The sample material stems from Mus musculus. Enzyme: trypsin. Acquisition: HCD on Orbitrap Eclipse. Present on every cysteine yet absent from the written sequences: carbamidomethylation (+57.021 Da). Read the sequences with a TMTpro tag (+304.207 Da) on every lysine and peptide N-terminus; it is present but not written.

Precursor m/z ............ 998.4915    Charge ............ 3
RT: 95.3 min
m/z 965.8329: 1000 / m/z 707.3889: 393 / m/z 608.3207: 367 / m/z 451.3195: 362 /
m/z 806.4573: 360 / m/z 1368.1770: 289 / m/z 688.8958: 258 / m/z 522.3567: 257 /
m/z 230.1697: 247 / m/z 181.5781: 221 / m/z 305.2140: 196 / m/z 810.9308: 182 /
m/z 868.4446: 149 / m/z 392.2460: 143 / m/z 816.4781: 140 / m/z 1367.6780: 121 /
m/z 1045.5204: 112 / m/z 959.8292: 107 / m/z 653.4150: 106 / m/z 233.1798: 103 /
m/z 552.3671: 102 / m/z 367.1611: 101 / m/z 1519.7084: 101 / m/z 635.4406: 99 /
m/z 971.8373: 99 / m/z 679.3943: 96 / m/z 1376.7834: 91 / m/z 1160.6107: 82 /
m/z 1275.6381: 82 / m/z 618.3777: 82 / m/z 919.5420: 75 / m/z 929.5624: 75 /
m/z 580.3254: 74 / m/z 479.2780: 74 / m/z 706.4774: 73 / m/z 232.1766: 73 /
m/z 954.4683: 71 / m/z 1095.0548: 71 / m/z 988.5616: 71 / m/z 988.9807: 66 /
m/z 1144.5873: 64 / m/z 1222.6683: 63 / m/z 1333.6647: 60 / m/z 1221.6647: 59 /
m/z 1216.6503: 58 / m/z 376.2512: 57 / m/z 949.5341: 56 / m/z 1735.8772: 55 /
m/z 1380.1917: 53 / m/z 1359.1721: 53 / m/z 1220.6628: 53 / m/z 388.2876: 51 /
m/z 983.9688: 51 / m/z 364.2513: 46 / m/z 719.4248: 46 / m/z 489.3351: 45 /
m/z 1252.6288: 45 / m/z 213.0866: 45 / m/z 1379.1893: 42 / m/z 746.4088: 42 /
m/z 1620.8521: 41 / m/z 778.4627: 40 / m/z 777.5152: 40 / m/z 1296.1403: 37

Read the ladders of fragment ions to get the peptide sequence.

The uncharged mass of the precursor at m/z 998.4915 (3+) is 2992.453 Da.

y ladder (C-terminus first), start = water + proton (19.018):
y1 451.3195: +432.3017 = K(+304.21)
y2 552.3671: +101.0476 = T
y3 653.4150: +101.0479 = T
y4 816.4781: +163.0631 = Y
y5 929.5624: +113.0843 = L/I
y? 1376.7834: +447.2210 = an unread stretch
y? 1620.8521: +244.0687 = maybe D + E, or M(+15.99) + P; order not shown
y? 1735.8772: +115.0251 = D
Gap between the last y ion and the whole peptide (MH+): 1257.58 = an unread stretch

b ladder, starting at 1.007 for a proton, read from the N-terminus:
b1 392.2460: +391.2387 = S with the terminal +304.21
b2 479.2780: +87.0320 = S
b3 608.3207: +129.0427 = E
b4 707.3889: +99.0682 = V
b5 806.4573: +99.0684 = V
b6 919.5420: +113.0847 = L/I

The complement of y 1735.8772 lies 339.05 from b 919.5420: an unread stretch

Partial sequence: SSEVVL[339.05 Da]D[244.0687 Da][447.2210 Da]LYTTK. L = Leu or Ile.

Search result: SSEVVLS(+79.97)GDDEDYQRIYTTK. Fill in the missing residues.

S(+79.97)GD weighs 339.047, for the gap of 339.05.
ED weighs 244.070, for the gap of 244.0687.
YQR weighs 447.223, for the gap of 447.2210.
The peptide's calculated mass is 2992.456 Da.

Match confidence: 99%
Fragment ions: 305.21 intact tag; 364.25 a1; 392.25 b1; 451.32 y1; 479.28 b2; 552.37 y2; 580.33 a3; 608.32 b3; 653.42 y3; 679.39 a4; 688.90 y8²⁺; 707.39 b4; 746.41 y9²⁺; 778.46 a5; 806.46 b5; 810.93 y10²⁺; 816.48 y4; 868.44 y11²⁺; 919.54 b6; 929.56 y5; 954.47 y13²⁺; 965.83 prec-H3PO4³⁺; 983.97 b15-H3PO4²⁺; 988.56 b7-H3PO4; 988.98 y14-H3PO4²⁺; 1045.52 y15-H3PO4²⁺; 1095.05 y16-H3PO4²⁺; 1144.59 y17-H3PO4²⁺; 1160.61 b9-H3PO4; 1252.63 y19-H3PO4²⁺; 1275.64 b10-H3PO4; 1376.78 y8; 1519.71 b12-H3PO4; 1620.85 y10; 1735.88 y11